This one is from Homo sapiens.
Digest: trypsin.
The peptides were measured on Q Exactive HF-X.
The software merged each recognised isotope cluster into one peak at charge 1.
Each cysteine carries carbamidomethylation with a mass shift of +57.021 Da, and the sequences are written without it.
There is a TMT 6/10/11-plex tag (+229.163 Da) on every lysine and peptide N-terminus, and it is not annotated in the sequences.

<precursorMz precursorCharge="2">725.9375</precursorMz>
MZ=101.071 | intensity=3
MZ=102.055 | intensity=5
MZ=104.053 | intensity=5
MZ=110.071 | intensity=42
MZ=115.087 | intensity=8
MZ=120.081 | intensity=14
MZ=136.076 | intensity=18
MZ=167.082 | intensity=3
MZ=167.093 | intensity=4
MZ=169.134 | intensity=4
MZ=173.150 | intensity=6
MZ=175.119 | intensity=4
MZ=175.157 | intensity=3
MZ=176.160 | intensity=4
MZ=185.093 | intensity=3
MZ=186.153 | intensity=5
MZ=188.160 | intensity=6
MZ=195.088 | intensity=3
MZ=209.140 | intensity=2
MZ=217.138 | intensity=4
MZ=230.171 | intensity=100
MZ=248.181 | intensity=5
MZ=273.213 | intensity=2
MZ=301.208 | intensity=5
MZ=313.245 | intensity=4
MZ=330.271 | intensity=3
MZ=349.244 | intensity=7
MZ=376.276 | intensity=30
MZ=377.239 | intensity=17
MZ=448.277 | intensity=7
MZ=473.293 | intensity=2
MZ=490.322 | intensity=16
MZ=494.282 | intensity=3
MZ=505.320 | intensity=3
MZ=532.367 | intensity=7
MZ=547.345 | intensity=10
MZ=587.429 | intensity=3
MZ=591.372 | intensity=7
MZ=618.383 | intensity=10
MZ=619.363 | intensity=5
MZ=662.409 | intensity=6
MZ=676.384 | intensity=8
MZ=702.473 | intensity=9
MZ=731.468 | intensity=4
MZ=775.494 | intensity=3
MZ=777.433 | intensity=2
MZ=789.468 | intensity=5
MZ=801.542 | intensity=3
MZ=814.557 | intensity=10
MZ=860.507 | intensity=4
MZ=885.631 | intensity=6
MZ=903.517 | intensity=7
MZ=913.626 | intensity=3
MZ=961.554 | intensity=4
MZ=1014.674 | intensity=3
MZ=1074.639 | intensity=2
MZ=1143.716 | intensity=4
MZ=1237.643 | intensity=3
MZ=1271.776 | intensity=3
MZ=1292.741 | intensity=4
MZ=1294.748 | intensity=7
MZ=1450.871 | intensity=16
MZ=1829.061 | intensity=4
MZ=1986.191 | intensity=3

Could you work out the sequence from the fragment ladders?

The precursor ion (m/z 725.9375, charge 2+) has a neutral mass of 1449.860 Da.

From the C-terminus, the y series, with water plus one proton (19.018) as its origin:
y1 376.276: +357.258 = K(+229.16)
y2 505.320: +129.044 = E
y3 619.363: +114.043 = N
y4 676.384: +57.021 = G
y5 789.468: +113.084 = L/I
y6 860.507: +71.039 = A
y7 961.554: +101.047 = T
y8 1074.639: +113.085 = L/I
Between the last y ion and the whole peptide (MH+): 376.23 = F with the terminal +229.16

In the b series, reading runs from the N-terminus and begins at a proton (1.007):
b1 377.239: +376.232 = F with the terminal +229.16
b2 490.322: +113.083 = L/I
b3 591.372: +101.050 = T
b4 662.409: +71.037 = A
b5 775.494: +113.085 = L/I

The spectrum matches FLTALGNEK, whose calculated mass is 1449.860 Da. The steps do not tell L from I, so the letters chosen there are not shown by the ladders.

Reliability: confident, 99%
Peak assignments:
ion	m/z
imm. E	102.055
imm. F	120.081
tag ion	230.171
a1	349.244
y1	376.276
b1	377.239
b2	490.322
y2	505.320
b3	591.372
y3	619.363
b4	662.409
y4	676.384
b5	775.494
y5	789.468
y6	860.507
y7	961.554
y8	1074.639
parent	1450.871